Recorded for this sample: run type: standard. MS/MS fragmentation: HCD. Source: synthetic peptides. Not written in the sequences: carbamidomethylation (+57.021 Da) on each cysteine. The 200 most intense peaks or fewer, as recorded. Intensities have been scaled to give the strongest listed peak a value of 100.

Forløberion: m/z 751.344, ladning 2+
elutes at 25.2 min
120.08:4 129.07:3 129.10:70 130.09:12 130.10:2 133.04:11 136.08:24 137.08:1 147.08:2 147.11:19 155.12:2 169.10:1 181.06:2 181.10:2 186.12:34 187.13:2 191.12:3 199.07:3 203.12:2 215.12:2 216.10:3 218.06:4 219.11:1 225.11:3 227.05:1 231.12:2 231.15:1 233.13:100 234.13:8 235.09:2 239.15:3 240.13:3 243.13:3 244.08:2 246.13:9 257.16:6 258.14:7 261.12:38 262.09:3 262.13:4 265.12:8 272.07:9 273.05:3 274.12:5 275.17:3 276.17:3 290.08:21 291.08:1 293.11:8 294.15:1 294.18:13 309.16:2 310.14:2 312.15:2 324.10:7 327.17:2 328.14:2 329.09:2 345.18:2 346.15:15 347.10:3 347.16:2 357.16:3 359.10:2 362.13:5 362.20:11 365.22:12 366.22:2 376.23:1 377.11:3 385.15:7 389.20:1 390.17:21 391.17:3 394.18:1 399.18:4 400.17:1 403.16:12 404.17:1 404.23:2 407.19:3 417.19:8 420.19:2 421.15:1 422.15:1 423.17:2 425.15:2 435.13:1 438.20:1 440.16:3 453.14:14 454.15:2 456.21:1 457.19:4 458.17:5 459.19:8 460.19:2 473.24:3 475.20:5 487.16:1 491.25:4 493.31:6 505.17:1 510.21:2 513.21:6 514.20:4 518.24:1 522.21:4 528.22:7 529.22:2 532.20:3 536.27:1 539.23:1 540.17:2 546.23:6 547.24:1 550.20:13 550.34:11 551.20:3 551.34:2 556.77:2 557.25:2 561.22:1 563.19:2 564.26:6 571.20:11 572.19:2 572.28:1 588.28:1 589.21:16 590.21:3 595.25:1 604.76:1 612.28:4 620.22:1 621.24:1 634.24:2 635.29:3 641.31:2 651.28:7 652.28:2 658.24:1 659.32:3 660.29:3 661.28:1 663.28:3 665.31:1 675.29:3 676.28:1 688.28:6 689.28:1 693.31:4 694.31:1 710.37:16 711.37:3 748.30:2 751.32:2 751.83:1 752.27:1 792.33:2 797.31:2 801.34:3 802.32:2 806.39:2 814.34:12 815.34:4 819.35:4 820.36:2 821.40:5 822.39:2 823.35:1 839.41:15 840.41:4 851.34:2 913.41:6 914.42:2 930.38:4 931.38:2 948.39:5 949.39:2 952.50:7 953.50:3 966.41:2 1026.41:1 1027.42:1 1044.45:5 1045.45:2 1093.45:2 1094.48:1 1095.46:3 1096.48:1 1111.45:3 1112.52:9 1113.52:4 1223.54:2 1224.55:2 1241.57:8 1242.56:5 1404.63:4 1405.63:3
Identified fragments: 147.11 -> y1; 294.18 -> y2; 365.22 -> y3; 493.31 -> y4; 550.34 -> y5; 710.37 -> y6; 839.41 -> y7; 952.50 -> y8; 1112.52 -> y9; 556.77 -> y9(2+); 1241.57 -> y10; 1404.63 -> y11; 261.12 -> b2; 390.17 -> b3; 550.20 -> b4; 663.28 -> b5; 792.33 -> b6; 604.76 -> b10(2+); 129.10 -> y1-H2O; 130.09 -> y1-NH3; 276.17 -> y2-H2O; 821.40 -> y7-H2O; 612.28 -> y10-H2O(2+); 233.13 -> a2; 522.21 -> a4; 635.29 -> a5; 186.12 -> int. GK; 191.12 -> int. AF-CO; 218.06 -> int. CG; 219.11 -> int. AF; 243.13 -> int. IE; 246.13 -> int. CI-CO; 257.16 -> int. GKA; 262.09 -> int. EC-CO; 265.12 -> int. YE-CO; 272.07 -> int. EC-H2O; 274.12 -> int. CI; 290.08 -> int. EC; 293.11 -> int. YE; 329.09 -> int. ECG-H2O; 346.15 -> int. CGK; 347.10 -> int. ECG; 385.15 -> int. ECI-H2O; 403.16 -> int. ECI; 404.23 -> int. GKAF; 417.19 -> int. CGKA; 435.13 -> int. YEC-H2O; 453.14 -> int. YEC; 532.20 -> int. ECIE; 563.19 -> int. CIEC; 120.08 -> imm F; 133.04 -> imm C(cam); 136.08 -> imm Y; 130.10 -> y1-H2O+i; 137.08 -> imm Y+i; 187.13 -> int. GK+i; 234.13 -> a2+i; 262.13 -> b2+i; 291.08 -> int. EC+i; 347.16 -> int. CGK+i; 366.22 -> y3+i; 391.17 -> b3+i; 404.17 -> int. ECI+i; 454.15 -> int. YEC+i; 551.20 -> b4+i; 551.34 -> y5+i; 711.37 -> y6+i; 840.41 -> y7+i; 953.50 -> y8+i; 1113.52 -> y9+i; 1242.56 -> y10+i; 1405.63 -> y11+i
Proposed peptide: PYECIECGKAFK
How sure: 99%
PTMs: only the fixed ones
Calculated mass: 1500.6741 Da
Intensity explained: 65%
Measured neutral mass: 1500.673 Da
Residues the ladder does not order: none